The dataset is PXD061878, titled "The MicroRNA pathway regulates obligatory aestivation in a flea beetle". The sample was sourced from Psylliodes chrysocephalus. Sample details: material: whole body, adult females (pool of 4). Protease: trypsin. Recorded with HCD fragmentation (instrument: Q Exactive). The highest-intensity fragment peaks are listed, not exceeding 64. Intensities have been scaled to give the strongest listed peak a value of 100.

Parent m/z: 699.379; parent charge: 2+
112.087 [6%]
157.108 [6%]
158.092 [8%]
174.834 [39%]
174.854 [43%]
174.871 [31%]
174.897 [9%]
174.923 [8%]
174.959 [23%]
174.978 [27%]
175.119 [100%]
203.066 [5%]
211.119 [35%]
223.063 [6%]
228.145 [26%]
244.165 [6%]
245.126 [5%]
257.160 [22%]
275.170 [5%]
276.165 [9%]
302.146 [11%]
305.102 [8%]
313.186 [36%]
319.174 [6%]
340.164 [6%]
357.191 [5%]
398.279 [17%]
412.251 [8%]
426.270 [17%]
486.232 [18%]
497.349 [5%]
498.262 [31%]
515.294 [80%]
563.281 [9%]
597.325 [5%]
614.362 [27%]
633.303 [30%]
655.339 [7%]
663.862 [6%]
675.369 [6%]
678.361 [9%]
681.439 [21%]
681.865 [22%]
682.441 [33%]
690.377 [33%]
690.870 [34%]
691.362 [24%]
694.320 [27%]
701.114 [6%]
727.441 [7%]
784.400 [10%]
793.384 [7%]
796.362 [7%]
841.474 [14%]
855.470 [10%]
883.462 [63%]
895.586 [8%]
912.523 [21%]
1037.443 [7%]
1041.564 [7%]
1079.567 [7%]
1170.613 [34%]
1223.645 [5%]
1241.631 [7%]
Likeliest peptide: AREEANIVPVGSR (99%)
Modifications: none | Elemental formula: C58H100N20O20 | Monoisotopic mass: 1396.7423 Da | Observed mass: 1396.743 Da
Fragment annotation:
imm R-NH3	112.087
y1-H2O+	157.108
y1-NH3+	158.092
y1+	175.119
b2-NH3+	211.119
b2+	228.145
y2-NH3+	245.126
y3-NH3+	302.146
y3+	319.174
b3-NH3+	340.164
b3+	357.191
y8-H2O++	412.251
b4+	486.232
y5-NH3+	498.262
y5+	515.294
y6-NH3+	597.325
y6+	614.362
y12-NH3++	655.339
y12++	663.862
precursor-H2O++	690.377
precursor-NH3++	690.870
y7+	727.441
b7+	784.400
y8+	841.474
a8+	855.470
b8+	883.462
y9+	912.523
y10+	1041.564
b10+	1079.567
y11+	1170.613
b12+	1223.645